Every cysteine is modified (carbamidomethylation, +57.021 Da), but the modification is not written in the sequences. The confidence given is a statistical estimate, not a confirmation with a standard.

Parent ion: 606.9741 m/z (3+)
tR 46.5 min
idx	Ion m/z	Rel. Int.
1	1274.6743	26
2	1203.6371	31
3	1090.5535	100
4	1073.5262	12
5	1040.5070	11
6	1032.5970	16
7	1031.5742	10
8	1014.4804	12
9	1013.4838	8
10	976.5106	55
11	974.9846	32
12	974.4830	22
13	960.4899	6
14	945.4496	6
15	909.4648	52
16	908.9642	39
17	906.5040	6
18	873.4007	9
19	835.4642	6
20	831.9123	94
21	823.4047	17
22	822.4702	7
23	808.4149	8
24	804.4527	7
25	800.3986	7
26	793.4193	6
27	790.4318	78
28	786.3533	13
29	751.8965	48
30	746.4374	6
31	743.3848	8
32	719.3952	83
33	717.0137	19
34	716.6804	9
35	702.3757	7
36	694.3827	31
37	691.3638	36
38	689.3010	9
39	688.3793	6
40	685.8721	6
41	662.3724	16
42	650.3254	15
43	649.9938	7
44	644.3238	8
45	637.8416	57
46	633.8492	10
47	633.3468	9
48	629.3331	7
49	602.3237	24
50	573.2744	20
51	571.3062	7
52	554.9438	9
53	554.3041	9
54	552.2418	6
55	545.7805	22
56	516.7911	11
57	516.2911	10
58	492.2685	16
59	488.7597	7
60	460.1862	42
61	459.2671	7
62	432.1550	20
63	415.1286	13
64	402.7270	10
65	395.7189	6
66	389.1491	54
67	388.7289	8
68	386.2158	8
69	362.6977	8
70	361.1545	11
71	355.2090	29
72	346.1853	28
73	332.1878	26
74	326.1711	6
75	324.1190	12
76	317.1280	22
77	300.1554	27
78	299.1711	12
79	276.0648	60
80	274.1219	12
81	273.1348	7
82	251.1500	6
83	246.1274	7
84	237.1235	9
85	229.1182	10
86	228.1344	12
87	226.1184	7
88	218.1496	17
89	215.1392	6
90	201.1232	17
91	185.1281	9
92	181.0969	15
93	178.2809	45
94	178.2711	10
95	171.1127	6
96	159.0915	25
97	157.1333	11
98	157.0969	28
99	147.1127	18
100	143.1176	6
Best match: (carb)-ICDIAINWAGGLHHAK
P(correct): 65%
Alternatives: none of these (confidence 35%)
Precursor neutral mass: 1817.900 Da
Marked peaks: 143.1176 (int(GL-CO)); 147.1127 (y1); 157.0969 (b1); 157.1333 (int(IA-CO)); 159.0915 (W immonium); 171.1127 (int(GL)); 185.1281 (int(IA)); 201.1232 (y2-NH3); 218.1496 (y2); 228.1344 (int(IN)); 229.1182 (int(DI)); 251.1500 (int(LH)); 276.0648 (int(CD)); 299.1711 (int(AIN)); 300.1554 (int(DIA)); 317.1280 (b2); 355.2090 (y3); 389.1491 (int(CDI)); 395.7189 (y8(2+)); 432.1550 (b3); 460.1862 (int(CDIA)); 488.7597 (y9(2+)); 492.2685 (y4); 545.7805 (y10(2+)); 554.9438 (y15(3+)); 602.3237 (y11(2+)); 629.3331 (y12-NH3(2+)); 637.8416 (y12(2+)); 662.3724 (y6); 685.8721 (y13-NH3(2+)); 694.3827 (y13(2+)); 719.3952 (y7); 743.3848 (y14-NH3(2+)); 751.8965 (y14(2+)); 790.4318 (y8); 823.4047 (y15-NH3(2+)); 831.9123 (y15(2+)); 976.5106 (y9); 1073.5262 (y10-NH3); 1090.5535 (y10); 1203.6371 (y11); 1274.6743 (y12)

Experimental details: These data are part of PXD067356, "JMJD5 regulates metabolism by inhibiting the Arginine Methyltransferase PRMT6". Species in the dataset: Homo sapiens and Mus musculus. The protease used was trypsin. Fragment spectra were generated by HCD and measured on Orbitrap Fusion Lumos.